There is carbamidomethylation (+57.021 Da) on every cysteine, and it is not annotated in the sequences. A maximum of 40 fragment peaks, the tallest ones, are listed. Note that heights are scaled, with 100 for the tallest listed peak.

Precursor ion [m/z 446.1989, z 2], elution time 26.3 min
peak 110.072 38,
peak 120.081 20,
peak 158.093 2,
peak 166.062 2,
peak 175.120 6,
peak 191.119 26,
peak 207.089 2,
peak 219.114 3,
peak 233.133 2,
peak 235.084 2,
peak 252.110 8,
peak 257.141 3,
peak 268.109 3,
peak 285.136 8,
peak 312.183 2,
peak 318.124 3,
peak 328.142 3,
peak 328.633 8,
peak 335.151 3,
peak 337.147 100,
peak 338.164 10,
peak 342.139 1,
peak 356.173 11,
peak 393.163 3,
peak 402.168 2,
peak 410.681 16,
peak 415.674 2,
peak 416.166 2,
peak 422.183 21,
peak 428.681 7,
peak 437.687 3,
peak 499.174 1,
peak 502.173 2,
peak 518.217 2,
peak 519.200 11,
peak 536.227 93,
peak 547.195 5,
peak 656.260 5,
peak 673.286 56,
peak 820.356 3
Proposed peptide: AFHNSCR
Confidence in the match: very strong, 99%
Runners-up: none in contention
Modifications: only the fixed ones
Chemical formula: C36H54N14O11S
Monoisotopic mass: 890.3817 Da
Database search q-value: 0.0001
Protein match: Probable dioxygenase protein (RHE_CH00901, Q2KBS4)
Measured neutral mass: 890.383 Da
Order taken from the database: none
Peak labels: y1 at 175.12 | y2 at 335.15 | y3 at 422.18 | y4 at 536.23 | y5 at 673.29 | y5 2+ at 337.15 | y6 at 820.36 | y6 2+ at 410.68 | b2 at 219.11 | b3 at 356.17 | y1-NH3 at 158.09 | y2-NH3 at 318.12 | y4-H2O at 518.22 | y4-NH3 at 519.20 | y5-NH3 at 656.26 | y5-H2O 2+ at 328.14 | y5-NH3 2+ at 328.63 | y6-NH3 2+ at 402.17 | b3-H2O at 338.16 | a2 at 191.12 | p-NH3 2+ at 437.69 | internal HN at 252.11 | internal FH-CO at 257.14 | internal FH at 285.14 | internal HNSC at 499.17 | imm(H) at 110.07 | imm(F) at 120.08

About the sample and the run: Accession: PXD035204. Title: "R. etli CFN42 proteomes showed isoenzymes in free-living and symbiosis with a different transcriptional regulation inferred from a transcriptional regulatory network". The sample was prepared from Rhizobium etli CFN 42. For digestion, trypsin was used. Acquisition details: instrument LTQ, fragmentation HCD.